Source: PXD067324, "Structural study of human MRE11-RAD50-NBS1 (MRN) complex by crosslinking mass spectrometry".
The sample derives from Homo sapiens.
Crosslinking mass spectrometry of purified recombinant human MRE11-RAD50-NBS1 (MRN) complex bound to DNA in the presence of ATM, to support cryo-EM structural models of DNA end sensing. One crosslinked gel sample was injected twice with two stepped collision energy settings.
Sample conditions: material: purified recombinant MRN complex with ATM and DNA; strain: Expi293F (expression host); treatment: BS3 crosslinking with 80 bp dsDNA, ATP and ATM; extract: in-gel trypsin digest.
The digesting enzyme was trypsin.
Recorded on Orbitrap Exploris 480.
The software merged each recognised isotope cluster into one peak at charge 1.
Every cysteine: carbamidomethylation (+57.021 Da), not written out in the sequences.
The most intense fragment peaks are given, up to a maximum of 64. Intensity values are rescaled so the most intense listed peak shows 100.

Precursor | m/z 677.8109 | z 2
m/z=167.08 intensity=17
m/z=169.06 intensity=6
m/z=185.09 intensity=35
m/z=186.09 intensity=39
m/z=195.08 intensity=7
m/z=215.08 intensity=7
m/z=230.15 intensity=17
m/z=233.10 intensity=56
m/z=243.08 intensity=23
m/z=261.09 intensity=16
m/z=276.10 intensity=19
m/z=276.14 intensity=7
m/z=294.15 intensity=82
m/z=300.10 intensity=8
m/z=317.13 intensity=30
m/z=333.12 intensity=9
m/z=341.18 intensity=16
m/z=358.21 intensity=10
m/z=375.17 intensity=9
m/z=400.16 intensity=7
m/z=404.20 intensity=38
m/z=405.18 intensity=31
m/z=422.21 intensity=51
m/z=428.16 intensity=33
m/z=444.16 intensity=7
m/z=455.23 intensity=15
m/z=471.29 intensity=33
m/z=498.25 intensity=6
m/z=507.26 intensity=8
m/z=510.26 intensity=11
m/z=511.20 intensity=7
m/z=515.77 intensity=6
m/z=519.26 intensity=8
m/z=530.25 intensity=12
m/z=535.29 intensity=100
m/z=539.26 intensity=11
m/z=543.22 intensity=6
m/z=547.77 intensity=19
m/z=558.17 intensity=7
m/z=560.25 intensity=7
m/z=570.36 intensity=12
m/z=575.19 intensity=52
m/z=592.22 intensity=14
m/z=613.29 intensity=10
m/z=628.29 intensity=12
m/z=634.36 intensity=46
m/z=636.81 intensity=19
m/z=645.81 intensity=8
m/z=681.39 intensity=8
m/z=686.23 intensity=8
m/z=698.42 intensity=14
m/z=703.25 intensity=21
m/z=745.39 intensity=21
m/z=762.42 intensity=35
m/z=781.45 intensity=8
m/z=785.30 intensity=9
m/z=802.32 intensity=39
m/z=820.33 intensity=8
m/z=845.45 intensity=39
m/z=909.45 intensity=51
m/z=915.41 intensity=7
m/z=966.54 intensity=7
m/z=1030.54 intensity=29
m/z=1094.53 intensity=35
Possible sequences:
- EMGQM(ox)QVLQM(ox)K (0.99)
Elemental formula: C54H95N15O19S3 | Theoretical neutral mass: 1353.6091 Da | Backbone bonds with an ion: 9 of 10 | Protein: DNA repair protein RAD50 (RAD50, Q92878) | Protein's organism: Homo sapiens | Neutral mass: 1353.607 Da
Annotated peaks:
186.09,int GQ
230.15,y2-CH4SO
233.10,a2
243.08,b2-H2O
261.09,b2
276.10,int QM(ox)
276.14,y2-H2O
294.15,y2
300.10,b3-H2O
317.13,int MGQ
333.12,int GQM(ox)
358.21,y3-CH4SO
375.17,int M(ox)QV
404.20,y3-H2O
405.18,y3-NH3
422.21,y3
428.16,b4-H2O
455.23,y7 2+
471.29,y4-CH4SO
515.77,y9-CH4SO 2+
519.26,y8 2+
535.29,y4
539.26,y9-NH3 2+
547.77,y9 2+
570.36,y5-CH4SO
575.19,b5-H2O
613.29,y10 2+
634.36,y5
645.81,p-CH4SO 2+
698.42,y6-CH4SO
703.25,b6-H2O
745.39,y6-NH3
762.42,y6
802.32,b7-H2O
820.33,b7
845.45,y7-CH4SO
909.45,y7
915.41,b8-H2O
1030.54,y9-CH4SO
1094.53,y9